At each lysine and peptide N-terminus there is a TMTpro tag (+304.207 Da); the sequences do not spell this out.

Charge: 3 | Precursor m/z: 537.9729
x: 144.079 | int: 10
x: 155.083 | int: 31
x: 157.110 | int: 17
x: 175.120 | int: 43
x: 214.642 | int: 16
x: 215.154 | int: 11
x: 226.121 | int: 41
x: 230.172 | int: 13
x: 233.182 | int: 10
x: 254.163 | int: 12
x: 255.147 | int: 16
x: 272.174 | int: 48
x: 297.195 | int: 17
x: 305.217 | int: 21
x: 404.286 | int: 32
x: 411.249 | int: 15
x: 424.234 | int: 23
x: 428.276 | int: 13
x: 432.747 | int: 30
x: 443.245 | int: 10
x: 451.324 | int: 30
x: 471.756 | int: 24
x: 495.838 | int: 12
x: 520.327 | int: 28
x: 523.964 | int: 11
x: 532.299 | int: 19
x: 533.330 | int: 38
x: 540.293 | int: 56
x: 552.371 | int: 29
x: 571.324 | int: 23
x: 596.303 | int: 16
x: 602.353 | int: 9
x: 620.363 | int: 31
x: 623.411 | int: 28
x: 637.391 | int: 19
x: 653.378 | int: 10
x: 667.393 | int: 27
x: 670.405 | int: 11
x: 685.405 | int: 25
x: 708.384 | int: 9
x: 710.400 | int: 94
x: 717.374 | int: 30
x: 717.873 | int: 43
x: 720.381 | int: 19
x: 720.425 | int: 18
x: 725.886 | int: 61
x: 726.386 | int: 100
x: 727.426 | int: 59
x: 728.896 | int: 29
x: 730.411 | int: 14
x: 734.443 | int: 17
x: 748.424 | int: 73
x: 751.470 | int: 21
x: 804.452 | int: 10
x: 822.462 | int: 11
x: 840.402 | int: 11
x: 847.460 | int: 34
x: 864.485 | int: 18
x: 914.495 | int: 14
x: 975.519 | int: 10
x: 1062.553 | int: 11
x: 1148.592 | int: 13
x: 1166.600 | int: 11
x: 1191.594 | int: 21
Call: VESQHGIERPR (confidence 0.99)
Elemental formula: C62[13C]7H115N21[15N]2O21; Intensity explained: 53%; Backbone bonds with an ion: 9 of 10; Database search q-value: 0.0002; Protein's organism: Mus musculus; Precursor neutral mass: 1610.897 Da; Order not shown by the fragments: I7-E8
Marked peaks:
| m/z | ion |
|---|---|
| 710.400 | y6-NH3 |
| 748.424 | b4 |
| 727.426 | y6 |
| 540.293 | y9^2+ |
| 272.174 | y2 |
| 175.120 | y1 |
| 533.330 | b2 |
| 847.460 | y7-NH3 |
| 404.286 | b1 |
| 620.363 | b3 |
| 432.747 | y7^2+ |
| 471.756 | b6^2+ |
| 424.234 | y7-NH3^2+ |
| 1191.594 | y10-NH3 |
| 305.217 | intact tag |
| 532.299 | parent-NH3^3+ |
| 720.425 | a4 |
| 864.485 | y7 |
| 157.110 | y1-H2O |
| 596.303 | y10-NH3^2+ |
| 255.147 | y2-NH3 |
| 214.642 | y3^2+ |
| 411.249 | y3-NH3 |
| 730.411 | b4-H2O |
| 428.276 | y3 |
| 254.163 | y2-H2O |
| 670.405 | y5 |
| 1062.553 | y9-NH3 |
| 975.519 | y8-NH3 |
| 653.378 | y5-NH3 |
| 443.245 | b5^2+ |
| 602.353 | b3-H2O |

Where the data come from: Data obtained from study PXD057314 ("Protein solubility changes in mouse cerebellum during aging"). Derived from Mus musculus. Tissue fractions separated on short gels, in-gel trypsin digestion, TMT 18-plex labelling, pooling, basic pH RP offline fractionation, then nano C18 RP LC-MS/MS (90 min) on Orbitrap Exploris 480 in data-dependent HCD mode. Sample conditions: run type: fraction series; material: cerebellum; fraction: 42. The protease used was trypsin. The fragmentation method was HCD, and the measurements were made on Orbitrap Exploris 480.